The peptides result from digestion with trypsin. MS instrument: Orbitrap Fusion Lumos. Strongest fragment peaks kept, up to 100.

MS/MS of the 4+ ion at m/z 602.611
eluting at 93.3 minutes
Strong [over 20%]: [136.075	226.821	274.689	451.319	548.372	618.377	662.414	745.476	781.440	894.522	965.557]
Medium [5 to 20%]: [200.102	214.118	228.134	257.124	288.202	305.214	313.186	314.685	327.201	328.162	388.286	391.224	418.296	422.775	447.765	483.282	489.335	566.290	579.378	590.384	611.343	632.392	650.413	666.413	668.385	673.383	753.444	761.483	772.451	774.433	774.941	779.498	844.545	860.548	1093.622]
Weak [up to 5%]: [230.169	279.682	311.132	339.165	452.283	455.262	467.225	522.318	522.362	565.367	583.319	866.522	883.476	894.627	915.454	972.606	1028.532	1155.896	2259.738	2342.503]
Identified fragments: y1 +K[+304.2071] 451.319; y2 +P 548.372; y2^2+ 274.689; y3 +N 662.414; y4 +V 761.483; y5 +V 860.548; b1 +[+304.2071]-L 418.296; b2 +A 489.335; b3 +E 618.377; b4 +Y 781.440; b5 +I 894.522; b6 +A 965.557; b7 +Q 1093.622; a3 590.384; a4 753.444; AQ internal 200.102; NV internal 214.118; LN internal 228.134; QQ internal 257.124; IAQ internal 313.186; LNV internal 327.201; AQQ internal 328.162; QLNV internal 455.262; immonium Y 136.075; intact tag 305.214
First choice: [+304.2071]-LAEYIAQQLNVVVNPK[+304.2071]
Posterior probability: 0.99
Other contenders: none in contention
Formula: C98[13C]14H185N23[15N]4O30
Theoretical neutral mass: 2406.4132 Da
Matched intensity: 66%
Bond coverage: 12 of 15
Observed mass: 2406.415 Da
Likely co-fragmented peptide: [+304.2071]-IDVIVQALAGAK[+304.2071], 3+, precursor 602.72. Ions: y3 579.378; b3 632.392; y4 650.413; b4 745.476; b5 844.545; b6 972.606